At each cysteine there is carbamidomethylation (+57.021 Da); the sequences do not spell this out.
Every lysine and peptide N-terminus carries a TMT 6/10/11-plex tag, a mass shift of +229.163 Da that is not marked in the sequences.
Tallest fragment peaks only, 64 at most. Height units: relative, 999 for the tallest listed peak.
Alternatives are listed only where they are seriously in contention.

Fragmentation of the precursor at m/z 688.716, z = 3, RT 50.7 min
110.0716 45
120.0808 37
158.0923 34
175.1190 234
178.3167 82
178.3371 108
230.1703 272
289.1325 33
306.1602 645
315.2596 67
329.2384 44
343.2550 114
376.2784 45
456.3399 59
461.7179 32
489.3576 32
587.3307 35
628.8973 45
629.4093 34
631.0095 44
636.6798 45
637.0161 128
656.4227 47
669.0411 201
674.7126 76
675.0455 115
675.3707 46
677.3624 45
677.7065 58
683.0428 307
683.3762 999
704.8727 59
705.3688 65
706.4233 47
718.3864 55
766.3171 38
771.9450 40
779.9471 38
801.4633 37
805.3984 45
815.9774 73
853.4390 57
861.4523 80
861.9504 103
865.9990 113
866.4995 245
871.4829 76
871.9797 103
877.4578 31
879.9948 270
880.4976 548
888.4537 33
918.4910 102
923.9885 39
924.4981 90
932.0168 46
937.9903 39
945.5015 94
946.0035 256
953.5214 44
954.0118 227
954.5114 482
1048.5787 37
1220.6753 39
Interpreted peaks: 175.1190 = y1 +R, 306.1602 = y2 +M, 766.3171 = y6, 461.7179 = y7(2+) +R, 704.8727 = y9(2+) +KE, 861.4523 = y12(2+) +LAE, 343.2550 = b1 +L, 456.3399 = b2 +L, 656.4227 = b4 +AE, 779.9471 = b9(2+), 879.9948 = b11(2+) +AE, 945.5015 = b12(2+) +M, 158.0923 = y1-NH3, 289.1325 = y2-NH3, 871.4829 = b11-NH3(2+), 315.2596 = a1, 683.0428 = prec-NH3(3+), 230.1703 = intact tag, 705.3688 = y9(2+) isotope, 861.9504 = y12(2+) isotope, 871.9797 = b11-NH3(2+) isotope, 880.4976 = b11(2+) isotope
Candidate: LLAEKEREMAEMR
Estimated confidence: very strong
Theoretical neutral mass: 2063.1273 Da | Explained intensity: 43% | Bond coverage: 8 of 12 | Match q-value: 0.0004 | Observed mass: 2063.126 Da | Order taken from the database: A3-E4, K5-E6, E8-M9, A10-E11

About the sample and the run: organism=Homo sapiens. Digestion protease: trypsin. Fragmentation: HCD; instrument: Orbitrap Fusion Lumos.